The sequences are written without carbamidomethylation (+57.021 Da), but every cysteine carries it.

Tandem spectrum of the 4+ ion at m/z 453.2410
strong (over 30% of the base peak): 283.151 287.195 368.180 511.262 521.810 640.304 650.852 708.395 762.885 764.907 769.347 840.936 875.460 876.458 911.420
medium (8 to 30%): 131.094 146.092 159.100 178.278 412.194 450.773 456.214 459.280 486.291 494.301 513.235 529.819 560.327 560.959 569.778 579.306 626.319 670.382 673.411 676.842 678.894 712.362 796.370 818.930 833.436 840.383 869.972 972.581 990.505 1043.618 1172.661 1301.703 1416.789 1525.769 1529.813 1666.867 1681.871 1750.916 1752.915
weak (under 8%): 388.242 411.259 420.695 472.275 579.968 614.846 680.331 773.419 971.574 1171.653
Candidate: QHEVEEAANILTATRK (confident, 99%)
Mods: none; Share of listed intensity explained: 65%; Cleavages seen: 15 of 15; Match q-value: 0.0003; Taxon: Mus musculus; Precursor neutral mass: 1808.935 Da; Residues whose order the peaks leave open: none
Peaks accounted for:
- 640.304: c5
- 521.810: z10++
- 764.907: z14++
- 769.347: c6
- 283.151: c2
- 840.936: c15++
- 511.262: c4
- 650.852: z12++
- 911.420: c8
- 287.195: z2
- 762.885: c14++
- 833.436: z15++
- 1172.661: z11+H
- 450.773: z8++
- 1529.813: z14+H
- 459.280: z4
- 1043.618: z10+H
- 676.842: c12++
- 486.291: z9++
- 131.094: z1
- 1301.703: z12+H
- 456.214: c8++
- 146.092: c1
- 560.327: z5
- 840.383: c7
- 712.362: c13++
- 569.778: c10++
- 1666.867: z15+H
- 626.319: c11++
- 560.959: c15+++
- 673.411: z6
- 513.235: c9++
- 412.194: c3
- 972.581: z9+H
- 1171.653: z11
- 388.242: z3
- 971.574: z9
- 420.695: c7++

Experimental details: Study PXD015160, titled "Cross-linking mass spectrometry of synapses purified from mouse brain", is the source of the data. The sample derives from Mus musculus. The sample: material: hippocampal synaptosomes; treatment: DSSO cross-linking. The peptides come from proteins digested with trypsin. Mass spectrometer LTQ Orbitrap, fragmentation ETD.